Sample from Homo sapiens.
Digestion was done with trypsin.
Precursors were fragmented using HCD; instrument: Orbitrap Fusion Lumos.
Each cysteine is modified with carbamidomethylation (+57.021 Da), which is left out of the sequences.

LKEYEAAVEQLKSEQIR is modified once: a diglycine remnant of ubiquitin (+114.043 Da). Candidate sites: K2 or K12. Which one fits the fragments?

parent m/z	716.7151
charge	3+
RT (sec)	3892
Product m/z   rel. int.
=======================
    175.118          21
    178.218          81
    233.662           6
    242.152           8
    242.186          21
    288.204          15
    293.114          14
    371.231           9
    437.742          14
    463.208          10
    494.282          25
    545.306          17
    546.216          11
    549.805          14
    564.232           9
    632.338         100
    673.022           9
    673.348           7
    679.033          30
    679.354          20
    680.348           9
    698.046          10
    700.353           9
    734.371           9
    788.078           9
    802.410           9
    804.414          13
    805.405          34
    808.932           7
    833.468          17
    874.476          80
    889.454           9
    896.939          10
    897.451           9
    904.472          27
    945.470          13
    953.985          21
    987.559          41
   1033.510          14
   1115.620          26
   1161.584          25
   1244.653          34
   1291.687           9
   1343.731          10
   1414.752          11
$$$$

There is a fit between y6 at 874.476, y7 at 987.559 and y9 at 1244.653 and K12, and none between y6 at 874.476, y7 at 987.559 and y9 at 1244.653 and K2. LKEYEAAVEQLK[GG]SEQIR, with K12 as the site.

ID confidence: confident, 99%
Matched peaks: y1 at 175.12; int. QL at 242.15; b2 at 242.19; y2 at 288.20; int. EY at 293.11; b3 at 371.23; y6(2+) at 437.74; y7(2+) at 494.28; y4 at 545.31; y8-NH3(2+) at 549.81; y5 at 632.34; b6 at 734.37; b13(2+) at 802.41; b7 at 805.41; y6 at 874.48; y14(2+) at 889.45; b8 at 904.47; y15-NH3(2+) at 945.47; y15(2+) at 953.99; y7 at 987.56; b9 at 1033.51; y8 at 1115.62; b10 at 1161.58; y9 at 1244.65; y10 at 1343.73; y11 at 1414.75